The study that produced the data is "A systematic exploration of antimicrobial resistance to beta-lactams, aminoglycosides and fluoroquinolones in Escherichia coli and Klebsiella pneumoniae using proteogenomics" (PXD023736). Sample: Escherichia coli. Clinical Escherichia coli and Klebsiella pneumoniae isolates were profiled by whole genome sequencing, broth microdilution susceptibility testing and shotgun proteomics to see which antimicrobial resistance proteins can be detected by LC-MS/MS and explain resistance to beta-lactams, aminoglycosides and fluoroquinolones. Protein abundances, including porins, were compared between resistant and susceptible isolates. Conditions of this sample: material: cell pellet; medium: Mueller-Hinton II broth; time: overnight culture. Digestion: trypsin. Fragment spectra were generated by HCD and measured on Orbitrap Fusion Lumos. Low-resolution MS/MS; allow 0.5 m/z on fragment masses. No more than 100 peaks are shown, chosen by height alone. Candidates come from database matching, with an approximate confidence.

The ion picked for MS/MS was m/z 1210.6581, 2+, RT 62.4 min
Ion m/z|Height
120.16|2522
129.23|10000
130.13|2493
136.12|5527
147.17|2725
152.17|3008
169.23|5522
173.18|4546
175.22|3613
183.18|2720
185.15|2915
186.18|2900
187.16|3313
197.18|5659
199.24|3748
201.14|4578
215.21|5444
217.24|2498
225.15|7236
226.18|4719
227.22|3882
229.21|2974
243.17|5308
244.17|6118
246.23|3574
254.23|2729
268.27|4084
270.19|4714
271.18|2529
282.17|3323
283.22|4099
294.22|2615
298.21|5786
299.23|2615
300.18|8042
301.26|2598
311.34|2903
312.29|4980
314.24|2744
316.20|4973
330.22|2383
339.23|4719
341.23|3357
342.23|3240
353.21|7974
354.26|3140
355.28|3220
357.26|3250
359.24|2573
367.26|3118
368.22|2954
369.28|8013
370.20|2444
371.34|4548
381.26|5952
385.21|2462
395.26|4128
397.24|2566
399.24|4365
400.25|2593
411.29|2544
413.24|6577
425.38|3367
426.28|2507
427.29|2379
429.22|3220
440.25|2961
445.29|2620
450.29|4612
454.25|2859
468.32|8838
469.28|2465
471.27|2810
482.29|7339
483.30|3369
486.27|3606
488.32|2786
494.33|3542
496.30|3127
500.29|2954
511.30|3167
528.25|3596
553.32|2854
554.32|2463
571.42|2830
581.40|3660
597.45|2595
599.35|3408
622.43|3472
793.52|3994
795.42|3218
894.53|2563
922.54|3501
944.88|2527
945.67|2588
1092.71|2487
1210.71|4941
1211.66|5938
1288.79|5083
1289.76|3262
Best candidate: ELGVSIIDGFTPVAVEGNKVTFK, 99%
Mods: none | Chemical formula: C111H178N26O34 | Intensity explained: 29% | Bond coverage: 14 of 22 | Source protein: NAD-dependent dihydropyrimidine dehydrogenase subunit PreT (preT, Q8X645) | Location: 303-325 | Residues the ladder does not order: E1-L2, I7-T11, P12-V13, A14-V15, G17-N18
Annotation:
immonium F 120.16
y1-H2O 129.23
y1 147.17
a2 215.21
b2-H2O 225.15
b2 243.17
b3-H2O 282.17
y2 294.22
b3 300.18
b4-H2O 381.26
y3 395.26
b4 399.24
b5-H2O 468.32
b5-H2O isotope 469.28
b5 486.27
y4 494.33
a6 571.42
b6-H2O 581.40
b6 599.35
y5 622.43
y7 793.52
y8 922.54
y10 1092.71
y12 1288.79
y12 isotope 1289.76